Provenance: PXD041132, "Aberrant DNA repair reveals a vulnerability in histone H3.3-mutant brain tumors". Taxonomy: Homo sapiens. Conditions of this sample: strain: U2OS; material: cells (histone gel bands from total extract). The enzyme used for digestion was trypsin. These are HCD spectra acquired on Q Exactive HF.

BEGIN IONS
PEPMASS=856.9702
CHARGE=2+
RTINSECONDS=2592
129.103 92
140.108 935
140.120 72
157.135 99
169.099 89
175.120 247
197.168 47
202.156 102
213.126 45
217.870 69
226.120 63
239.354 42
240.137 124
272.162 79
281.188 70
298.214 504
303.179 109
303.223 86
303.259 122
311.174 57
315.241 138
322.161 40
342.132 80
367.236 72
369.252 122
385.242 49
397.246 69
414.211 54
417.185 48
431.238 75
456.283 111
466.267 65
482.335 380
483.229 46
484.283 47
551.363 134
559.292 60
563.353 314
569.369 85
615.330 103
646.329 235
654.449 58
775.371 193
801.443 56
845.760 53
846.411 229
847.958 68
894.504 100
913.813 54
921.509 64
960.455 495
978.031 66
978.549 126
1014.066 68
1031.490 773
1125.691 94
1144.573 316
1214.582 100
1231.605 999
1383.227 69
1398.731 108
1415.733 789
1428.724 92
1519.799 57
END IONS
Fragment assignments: 175.120 [y1]; 303.179 [y2]; 431.238 [y3]; 559.292 [y4]; 646.329 [y5]; 775.371 [y6]; 846.411 [y7]; 960.455 [y8]; 1031.490 [y9]; 1144.573 [y10]; 1231.605 [y11]; 1415.733 [y12]; 298.214 [b2]; 482.335 [b3]; 569.369 [b4]; 414.211 [y3-17]; 1214.582 [y11-17]; 281.188 [b2-17]; 551.363 [b4-18]; 847.958 [parent-18^2+]; 272.162 [int K(+56.03)S]; 369.252 [int K(+56.03)K(+56.03)]; 456.283 [int K(+56.03)K(+56.03)S]
First choice: LK(+56.03)K(+56.03)SLANAESQQQR
Confidence: good, 90%
Alternative assignments: nothing close
Mods: propionylation on K2 and propionylation on K3
Formula: C72H125N23O25
Calculated mass: 1711.9217 Da
Error: +2.4 ppm
Bond coverage: 12 of 13
Taxon: Homo sapiens